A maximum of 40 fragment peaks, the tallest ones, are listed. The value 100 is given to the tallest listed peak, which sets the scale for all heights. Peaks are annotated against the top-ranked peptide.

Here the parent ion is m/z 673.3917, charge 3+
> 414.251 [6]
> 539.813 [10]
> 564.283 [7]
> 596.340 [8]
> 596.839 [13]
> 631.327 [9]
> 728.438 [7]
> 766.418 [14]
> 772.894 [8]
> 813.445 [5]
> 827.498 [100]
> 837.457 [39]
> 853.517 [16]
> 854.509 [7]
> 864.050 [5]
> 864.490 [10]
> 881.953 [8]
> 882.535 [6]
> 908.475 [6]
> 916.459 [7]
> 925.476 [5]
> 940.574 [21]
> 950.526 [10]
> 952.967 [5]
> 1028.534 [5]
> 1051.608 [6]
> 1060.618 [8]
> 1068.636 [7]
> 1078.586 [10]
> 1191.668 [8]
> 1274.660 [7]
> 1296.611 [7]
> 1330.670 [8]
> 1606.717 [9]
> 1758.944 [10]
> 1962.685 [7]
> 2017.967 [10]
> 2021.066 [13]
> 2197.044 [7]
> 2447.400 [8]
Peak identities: 827.498 (y6) | 414.251 (y6++) | 940.574 (y7) | 908.475 (b10) | 1078.586 (b12) | 1191.668 (b13)
Rank 1: ASAVSPANLPAVLLQPRWK
Match probability: 60%
Measured neutral mass: 2017.153 Da

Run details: Species: Homo sapiens. Experimental condition: material: esophageal biopsy. Peptides were generated by digestion with trypsin. The measurements were made on timsTOF Pro 2.